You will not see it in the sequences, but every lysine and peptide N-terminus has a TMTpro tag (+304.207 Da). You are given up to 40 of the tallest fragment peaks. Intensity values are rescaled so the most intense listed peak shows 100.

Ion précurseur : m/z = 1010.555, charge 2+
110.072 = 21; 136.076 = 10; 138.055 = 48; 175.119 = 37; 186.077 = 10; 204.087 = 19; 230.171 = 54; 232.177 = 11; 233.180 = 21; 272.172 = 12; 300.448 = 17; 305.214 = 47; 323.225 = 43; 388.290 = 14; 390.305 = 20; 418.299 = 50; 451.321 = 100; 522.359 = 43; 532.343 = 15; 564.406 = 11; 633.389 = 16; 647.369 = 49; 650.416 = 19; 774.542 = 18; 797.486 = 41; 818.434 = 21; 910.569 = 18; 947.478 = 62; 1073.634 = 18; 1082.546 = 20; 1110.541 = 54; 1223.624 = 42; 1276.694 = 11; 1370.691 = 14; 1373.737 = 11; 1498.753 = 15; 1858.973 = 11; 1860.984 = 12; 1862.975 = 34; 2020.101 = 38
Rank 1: LNDGNEYLFQAK [99%]
Modified residues: only the fixed ones; Molecular formula: C79[13C]14H144N18[15N]4O27; Calculated monoisotopic mass: 2019.0922 Da; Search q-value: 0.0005; Measured neutral mass: 2019.095 Da
Annotated peaks:
immonium Y: 136.076
cleaved tag: 305.214
a1+: 390.305
b1+: 418.299
y1+: 451.321
y2+: 522.359
b2+: 532.343
y3-NH3+: 633.389
b3+: 647.369
y3+: 650.416
y4+: 797.486
b5+: 818.434
y5+: 910.569
b6+: 947.478
y6+: 1073.634
a7+: 1082.546
b7+: 1110.541
b8+: 1223.624
b9+: 1370.691
y9+: 1373.737
b10+: 1498.753
precursor+: 2020.101

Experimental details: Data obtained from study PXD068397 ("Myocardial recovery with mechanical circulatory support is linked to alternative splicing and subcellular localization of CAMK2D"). The sample comes from Homo sapiens. Protein digestion was performed with trypsin. Recorded on Q Exactive HF-X. The software merged each recognised isotope cluster into one peak at charge 1.